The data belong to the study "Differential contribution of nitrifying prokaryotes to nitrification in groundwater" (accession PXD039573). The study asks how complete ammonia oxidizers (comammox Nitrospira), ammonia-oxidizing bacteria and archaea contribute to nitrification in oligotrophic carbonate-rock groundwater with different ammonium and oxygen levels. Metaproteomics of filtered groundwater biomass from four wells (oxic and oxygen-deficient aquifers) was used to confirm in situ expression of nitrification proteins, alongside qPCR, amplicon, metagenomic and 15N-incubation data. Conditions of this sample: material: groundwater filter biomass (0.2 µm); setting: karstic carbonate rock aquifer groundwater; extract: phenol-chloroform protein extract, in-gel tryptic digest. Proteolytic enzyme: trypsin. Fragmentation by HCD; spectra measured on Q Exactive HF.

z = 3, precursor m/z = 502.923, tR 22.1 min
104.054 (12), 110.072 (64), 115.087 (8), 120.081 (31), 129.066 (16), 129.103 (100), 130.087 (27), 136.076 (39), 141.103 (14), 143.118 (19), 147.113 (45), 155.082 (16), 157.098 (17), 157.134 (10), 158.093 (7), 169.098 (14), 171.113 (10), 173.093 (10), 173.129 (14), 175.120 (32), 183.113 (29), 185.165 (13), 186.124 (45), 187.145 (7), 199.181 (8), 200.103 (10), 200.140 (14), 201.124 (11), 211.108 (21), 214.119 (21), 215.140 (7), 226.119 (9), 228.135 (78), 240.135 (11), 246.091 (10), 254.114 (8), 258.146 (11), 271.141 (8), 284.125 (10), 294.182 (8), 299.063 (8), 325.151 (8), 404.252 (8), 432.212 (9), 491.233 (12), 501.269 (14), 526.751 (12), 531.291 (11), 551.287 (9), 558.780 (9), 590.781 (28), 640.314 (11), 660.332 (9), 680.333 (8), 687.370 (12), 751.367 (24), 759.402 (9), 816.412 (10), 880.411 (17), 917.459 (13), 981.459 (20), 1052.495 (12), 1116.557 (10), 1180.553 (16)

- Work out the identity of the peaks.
  y1 (147.113); y3 (404.252); y4 (551.287); y5 (680.333); y6 (751.367); y7 (880.411); y8 (981.459); y8(2+) (491.233); y9 (1052.495); y9(2+) (526.751); y11 (1180.553); y11(2+) (590.781); y12(2+) (640.314); b2 (228.135); y1-H2O (129.103); y1-NH3 (130.087); y2-H2O (258.146); y6-CH4SO (687.370); y7-CH4SO (816.412); y8-CH4SO (917.459); y11-CH4SO (1116.557); y11-CH4SO(2+) (558.780); b2-NH3 (211.108); a2 (200.140); int(GAA) (200.103); int(NVG) (271.141); M immonium (104.054)

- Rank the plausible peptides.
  {"INVGAATEAEM[+15.9949]KEK": 0.99}

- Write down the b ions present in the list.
  b2.

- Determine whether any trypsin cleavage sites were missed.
  The sequence shows 1: after K12.

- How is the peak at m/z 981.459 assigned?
  The ion observed at m/z 981.459 is y8. It represents the last 8 residues (TEAEMKEK), charge 1+.